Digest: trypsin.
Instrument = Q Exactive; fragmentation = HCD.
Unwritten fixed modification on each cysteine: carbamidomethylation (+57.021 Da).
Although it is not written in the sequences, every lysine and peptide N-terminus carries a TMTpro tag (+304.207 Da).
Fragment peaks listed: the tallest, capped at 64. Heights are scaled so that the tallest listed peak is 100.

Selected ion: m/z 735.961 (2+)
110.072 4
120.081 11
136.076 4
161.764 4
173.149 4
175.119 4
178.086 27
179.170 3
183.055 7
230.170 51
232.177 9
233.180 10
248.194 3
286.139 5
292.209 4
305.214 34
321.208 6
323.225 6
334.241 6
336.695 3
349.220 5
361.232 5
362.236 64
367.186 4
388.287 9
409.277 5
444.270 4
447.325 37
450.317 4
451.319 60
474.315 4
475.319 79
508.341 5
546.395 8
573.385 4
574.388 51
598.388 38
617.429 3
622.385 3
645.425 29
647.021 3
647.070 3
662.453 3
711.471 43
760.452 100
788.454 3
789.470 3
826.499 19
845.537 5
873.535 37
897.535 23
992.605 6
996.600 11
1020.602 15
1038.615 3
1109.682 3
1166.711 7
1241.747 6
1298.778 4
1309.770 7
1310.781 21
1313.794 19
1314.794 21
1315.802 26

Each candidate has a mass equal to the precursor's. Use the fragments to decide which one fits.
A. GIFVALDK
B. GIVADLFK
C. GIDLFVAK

Answer: B, GIVADLFK.

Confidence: 99%
Peaks accounted for:
immonium F: 120.081
internal VAD: 286.139
intact tag: 305.214
a1: 334.241
b1: 362.236
a2: 447.325
y1: 451.319
b2: 475.319
a3: 546.395
b3: 574.388
y2: 598.388
a4: 617.429
b4: 645.425
y3: 711.471
b5: 760.452
y4: 826.499
a6: 845.537
b6: 873.535
y5: 897.535
a7: 992.605
y6: 996.600
b7: 1020.602
y7: 1109.682